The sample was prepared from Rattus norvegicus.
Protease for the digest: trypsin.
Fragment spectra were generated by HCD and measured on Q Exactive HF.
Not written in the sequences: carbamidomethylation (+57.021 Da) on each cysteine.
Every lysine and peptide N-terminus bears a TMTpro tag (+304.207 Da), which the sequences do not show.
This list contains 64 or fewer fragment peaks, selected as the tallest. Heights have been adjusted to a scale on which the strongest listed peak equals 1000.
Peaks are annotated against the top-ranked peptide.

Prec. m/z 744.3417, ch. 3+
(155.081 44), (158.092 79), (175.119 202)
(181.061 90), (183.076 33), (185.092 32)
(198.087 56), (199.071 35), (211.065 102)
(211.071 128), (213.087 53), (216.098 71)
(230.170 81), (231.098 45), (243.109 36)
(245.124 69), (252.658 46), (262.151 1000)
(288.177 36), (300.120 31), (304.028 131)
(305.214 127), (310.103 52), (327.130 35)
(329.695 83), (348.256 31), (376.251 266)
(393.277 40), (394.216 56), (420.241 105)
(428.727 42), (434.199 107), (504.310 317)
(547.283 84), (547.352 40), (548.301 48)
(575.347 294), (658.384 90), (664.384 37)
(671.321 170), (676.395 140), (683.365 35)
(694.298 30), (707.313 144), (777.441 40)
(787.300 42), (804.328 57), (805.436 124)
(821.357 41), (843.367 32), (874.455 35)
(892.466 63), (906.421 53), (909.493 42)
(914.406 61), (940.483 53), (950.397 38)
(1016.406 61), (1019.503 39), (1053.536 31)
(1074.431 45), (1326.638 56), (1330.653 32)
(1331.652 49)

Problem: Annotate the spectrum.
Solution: 175.12 = y1, 262.15 = y2, 434.20 = y4, 547.28 = y5, 707.31 = y6, 821.36 = y7, 950.40 = y8, 376.25 = b1, 504.31 = b2, 575.35 = b3, 676.40 = b4, 805.44 = b5, 892.47 = b6, 158.09 = y1-NH3, 245.12 = y2-NH3, 804.33 = y7-NH3, 658.38 = b4-H2O, 874.46 = b6-H2O, 348.26 = a1, 547.35 = a3, 777.44 = a5, 198.09 = internal SQ-H2O, 213.09 = internal TE-H2O, 216.10 = internal SQ, 231.10 = internal TE, 243.11 = internal QN, 305.21 = intact tag

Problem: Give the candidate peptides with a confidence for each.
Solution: AQATESQNM[Oxidation]ENCLGDSR
Chance of being right: 90%

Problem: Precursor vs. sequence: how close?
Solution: Error in ppm: +5.3 (calculated m/z 744.3378).

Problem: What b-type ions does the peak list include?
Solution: b1, b2, b3, b4, b5 and b6.

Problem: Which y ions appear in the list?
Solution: y1, y2, y4, y5, y6, y7 and y8.

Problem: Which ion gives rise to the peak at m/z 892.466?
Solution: m/z 892.466 is b6: the first 6 residues (AQATES), charge 1+.